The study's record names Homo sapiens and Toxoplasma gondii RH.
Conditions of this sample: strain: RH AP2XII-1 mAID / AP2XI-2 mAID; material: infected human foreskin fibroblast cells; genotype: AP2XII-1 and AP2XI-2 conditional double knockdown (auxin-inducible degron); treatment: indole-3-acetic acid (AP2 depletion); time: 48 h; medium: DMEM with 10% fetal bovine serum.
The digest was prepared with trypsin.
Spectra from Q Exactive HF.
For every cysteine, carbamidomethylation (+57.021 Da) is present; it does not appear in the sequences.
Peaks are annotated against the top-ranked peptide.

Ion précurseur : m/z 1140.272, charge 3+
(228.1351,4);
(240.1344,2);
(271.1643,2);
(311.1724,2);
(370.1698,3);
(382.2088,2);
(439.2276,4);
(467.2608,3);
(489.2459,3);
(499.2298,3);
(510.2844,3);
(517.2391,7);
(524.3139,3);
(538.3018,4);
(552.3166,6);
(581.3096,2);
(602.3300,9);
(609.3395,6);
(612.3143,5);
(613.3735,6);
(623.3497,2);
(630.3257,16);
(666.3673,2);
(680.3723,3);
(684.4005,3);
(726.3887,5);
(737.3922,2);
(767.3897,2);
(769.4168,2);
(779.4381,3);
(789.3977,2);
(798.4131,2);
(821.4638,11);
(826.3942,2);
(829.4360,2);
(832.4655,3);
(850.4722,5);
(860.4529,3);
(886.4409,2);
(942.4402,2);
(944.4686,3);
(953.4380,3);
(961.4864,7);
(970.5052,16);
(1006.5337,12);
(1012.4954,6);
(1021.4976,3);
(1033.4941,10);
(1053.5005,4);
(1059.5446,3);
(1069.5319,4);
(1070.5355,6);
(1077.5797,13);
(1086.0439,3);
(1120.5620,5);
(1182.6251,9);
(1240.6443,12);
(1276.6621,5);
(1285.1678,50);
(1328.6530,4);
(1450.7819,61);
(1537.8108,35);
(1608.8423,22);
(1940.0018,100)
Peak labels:
  613.3735 y7
  684.4005 y8
  821.4638 y9
  1006.5337 y11
  1077.5797 y12
  1240.6443 y13
  1450.7819 y15
  1537.8108 y16
  769.4168 y16^2
  1608.8423 y17
  1940.0018 y20
  970.5052 y20^2
  1285.1678 y27^2
  228.1351 b3
  467.2608 b6
  538.3018 b7
  609.3395 b8
  680.3723 b9
  737.3922 b10
  850.4722 b11
  612.3143 y13-NH3^2
  961.4864 y20-H2O^2
  1276.6621 y27-NH3^2
  832.4655 b11-H2O
  240.1344 internal AAP
  311.1724 internal AAPA
  370.1698 internal PGSGA
  382.2088 internal PAAAA
  439.2276 internal PAAAAG
  517.2391 internal PGSGAF
  630.3257 internal PLYAGQ
First choice: GVAAPAAAAGLPGSGAFLPAYASPLYAGQHAGPVAAAK
Reliability: 90%
Also possible: none
Modifications: none; Intensity explained: 78%; Bonds covered: 17 of 37; Species: Toxoplasma gondii; Precursor neutral mass: 3417.794 Da; Residues whose order the peaks leave open: G1-A3, A4-A6, P12-L18, P19-Y21, P24-L25, G28-Q29, G32-K38